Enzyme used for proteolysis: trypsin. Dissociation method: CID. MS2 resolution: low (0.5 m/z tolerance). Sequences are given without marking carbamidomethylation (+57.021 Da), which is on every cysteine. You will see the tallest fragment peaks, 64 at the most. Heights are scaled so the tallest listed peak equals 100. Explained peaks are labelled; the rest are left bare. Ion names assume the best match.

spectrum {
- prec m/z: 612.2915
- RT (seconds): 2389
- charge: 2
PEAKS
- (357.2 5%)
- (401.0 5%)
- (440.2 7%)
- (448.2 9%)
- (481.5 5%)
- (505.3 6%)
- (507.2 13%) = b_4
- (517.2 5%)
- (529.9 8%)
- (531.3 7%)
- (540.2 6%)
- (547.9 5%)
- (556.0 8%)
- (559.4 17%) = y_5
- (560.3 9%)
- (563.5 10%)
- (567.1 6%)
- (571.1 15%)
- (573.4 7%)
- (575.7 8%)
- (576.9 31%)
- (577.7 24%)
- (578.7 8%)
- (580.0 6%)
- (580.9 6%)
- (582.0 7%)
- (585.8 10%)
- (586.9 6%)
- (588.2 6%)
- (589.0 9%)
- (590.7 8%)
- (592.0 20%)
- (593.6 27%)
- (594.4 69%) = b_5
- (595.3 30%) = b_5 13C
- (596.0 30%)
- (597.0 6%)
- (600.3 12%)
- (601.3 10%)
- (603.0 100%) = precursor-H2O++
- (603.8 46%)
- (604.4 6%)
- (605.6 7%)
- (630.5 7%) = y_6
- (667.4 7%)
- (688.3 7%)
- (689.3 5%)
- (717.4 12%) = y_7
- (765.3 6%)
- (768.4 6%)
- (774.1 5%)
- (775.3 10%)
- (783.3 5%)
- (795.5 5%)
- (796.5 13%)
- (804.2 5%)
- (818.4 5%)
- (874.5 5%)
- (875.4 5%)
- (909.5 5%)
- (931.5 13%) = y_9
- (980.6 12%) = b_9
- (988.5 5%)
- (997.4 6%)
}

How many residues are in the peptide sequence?
Residues: 11.

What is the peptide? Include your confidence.
YEDVSASDLPK
Estimated confidence: 98%
Next best: none close

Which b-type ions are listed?
b4, b5 and b9.

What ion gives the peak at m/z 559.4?
m/z 559.4 is y_5: the last 5 residues (SDLPK), charge 1+.

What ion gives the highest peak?
m/z 603.0: precursor-H2O++, the whole peptide after loss of water.

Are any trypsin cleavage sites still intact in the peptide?
The peptide contains none.